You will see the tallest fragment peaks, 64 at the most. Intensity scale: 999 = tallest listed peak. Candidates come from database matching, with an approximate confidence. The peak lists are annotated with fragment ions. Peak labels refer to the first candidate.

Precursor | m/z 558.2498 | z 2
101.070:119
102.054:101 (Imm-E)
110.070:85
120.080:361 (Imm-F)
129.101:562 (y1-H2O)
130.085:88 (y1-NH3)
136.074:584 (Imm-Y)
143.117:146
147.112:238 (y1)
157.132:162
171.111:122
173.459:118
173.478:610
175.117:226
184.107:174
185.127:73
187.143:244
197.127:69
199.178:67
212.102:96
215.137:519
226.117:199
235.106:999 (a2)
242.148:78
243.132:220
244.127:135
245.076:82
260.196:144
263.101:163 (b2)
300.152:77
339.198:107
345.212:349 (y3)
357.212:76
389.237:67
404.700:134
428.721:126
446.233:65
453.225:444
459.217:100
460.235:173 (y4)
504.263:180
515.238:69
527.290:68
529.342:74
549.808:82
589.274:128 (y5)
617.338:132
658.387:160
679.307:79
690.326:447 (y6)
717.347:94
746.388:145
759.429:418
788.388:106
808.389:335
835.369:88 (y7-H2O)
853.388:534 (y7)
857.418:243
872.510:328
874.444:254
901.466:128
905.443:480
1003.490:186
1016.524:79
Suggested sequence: DFYTEDPTK (0.99)
Modified residues: none
Elemental formula: C50H70N10O19
Monoisotopic mass: 1114.4819 Da
Matched intensity: 36%
Backbone bonds with an ion: 6 of 8

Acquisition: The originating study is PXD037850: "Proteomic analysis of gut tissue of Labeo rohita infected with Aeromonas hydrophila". This one is from Labeo rohita. Conditions of this sample: material: intestine tissue; treatment: vehicle (PBS injection); time: 48 hours post infection. The digest was prepared with trypsin. Measured on Orbitrap Fusion (HCD).